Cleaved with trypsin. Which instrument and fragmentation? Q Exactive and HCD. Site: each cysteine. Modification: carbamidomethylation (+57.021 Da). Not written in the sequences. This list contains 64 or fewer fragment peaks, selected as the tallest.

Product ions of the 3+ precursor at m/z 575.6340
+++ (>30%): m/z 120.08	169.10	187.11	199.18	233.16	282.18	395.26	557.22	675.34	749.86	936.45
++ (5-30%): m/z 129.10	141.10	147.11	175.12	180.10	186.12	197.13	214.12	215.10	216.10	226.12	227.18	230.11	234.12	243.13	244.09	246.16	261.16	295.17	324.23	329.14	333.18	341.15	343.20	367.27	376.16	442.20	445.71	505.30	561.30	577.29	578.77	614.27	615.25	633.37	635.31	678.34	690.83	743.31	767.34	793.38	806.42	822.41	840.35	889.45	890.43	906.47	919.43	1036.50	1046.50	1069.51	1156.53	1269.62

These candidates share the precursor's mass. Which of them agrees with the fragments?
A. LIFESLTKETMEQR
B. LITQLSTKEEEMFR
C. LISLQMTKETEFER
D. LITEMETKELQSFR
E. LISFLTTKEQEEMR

(B)
The b and y ion matches total 4 for A, 10 for B, 5 for C, 4 for D and 4 for E.

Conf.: 99%
Peak assignments: immonium F (120.08); y1 (175.12); a2 (199.18); b2 (227.18); ITQ internal (343.20); y9²⁺ (578.77); y10²⁺ (635.31); y11-NH3²⁺ (690.83); y12²⁺ (749.86); y13²⁺ (806.42); y6 (840.35); y8 (1069.51); y9 (1156.53); y10 (1269.62)
Probable co-eluting peptide: DVNFNSLDAR/2 at m/z 575.78, with b2 (215.10); y2 (246.16); b3 (329.14); y5 (561.30); y6 (675.34); y7 (822.41); y8 (936.45)